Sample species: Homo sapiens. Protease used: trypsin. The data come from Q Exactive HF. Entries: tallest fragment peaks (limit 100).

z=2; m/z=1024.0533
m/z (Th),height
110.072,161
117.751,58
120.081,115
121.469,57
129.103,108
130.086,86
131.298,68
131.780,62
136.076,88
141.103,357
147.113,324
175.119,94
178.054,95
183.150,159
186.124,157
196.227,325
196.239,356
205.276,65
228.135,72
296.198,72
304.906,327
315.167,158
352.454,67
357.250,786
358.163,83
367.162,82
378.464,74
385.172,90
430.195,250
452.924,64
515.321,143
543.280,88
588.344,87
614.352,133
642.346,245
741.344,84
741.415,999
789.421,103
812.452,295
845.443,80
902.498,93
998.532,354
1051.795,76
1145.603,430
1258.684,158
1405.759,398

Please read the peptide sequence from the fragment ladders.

Converting the precursor at m/z 1024.0533 (2+) to neutral mass gives 2046.092 Da.

y ions in order from the C-terminus, measured from water plus a proton (19.018):
y1 147.113: +128.095 = K
y3 357.250: +210.137 = a gap that could be L/I + P
y5 515.321: +158.071 = a gap that could be A + S, or G + T
y7 741.415: +226.094 = a gap that could be E + P
y8 812.452: +71.037 = A
y9 998.532: +186.080 = W
y10 1145.603: +147.071 = F
y11 1258.684: +113.081 = L/I
y12 1405.759: +147.075 = F
Step from the final y ion to the whole peptide (MH+): 641.34 = a gap (residues unknown)

b series read N-terminus first; origin at a proton (1.007):
b1 186.124: +185.117 = K with the terminal +57.02
b2 315.167: +129.043 = E
b3 430.195: +115.028 = D
b4 543.280: +113.085 = L/I
b5 642.346: +99.066 = V
b6 789.421: +147.075 = F
b7 902.498: +113.077 = L/I

The steps fix (+57.02)-KEDLVFLFWA{226.094}{158.071}{210.137}K, where a mass stands for residues that they leave open. L stands for leucine or isoleucine, which have the same mass.

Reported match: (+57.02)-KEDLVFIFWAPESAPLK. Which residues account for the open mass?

226.094 Da is PE, whose residues add up to 226.095.
158.071 Da is SA, whose residues add up to 158.069.
210.137 Da is PL, whose residues add up to 210.137.
The whole peptide comes to 2046.083 Da, against 2046.092 measured.

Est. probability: 0.85
Annotation: imm(F) 120.08, y1-H2O 129.10, y1-NH3 130.09, y1 147.11, b1 186.12, b2 315.17, y3 357.25, int(EDL) 358.16, int(APES) 385.17, b3 430.20, y5 515.32, b4 543.28, a5 614.35, b5 642.35, y7 741.42, b6 789.42, y8 812.45, b7 902.50, y9 998.53, y10 1145.60, y11 1258.68, y12 1405.76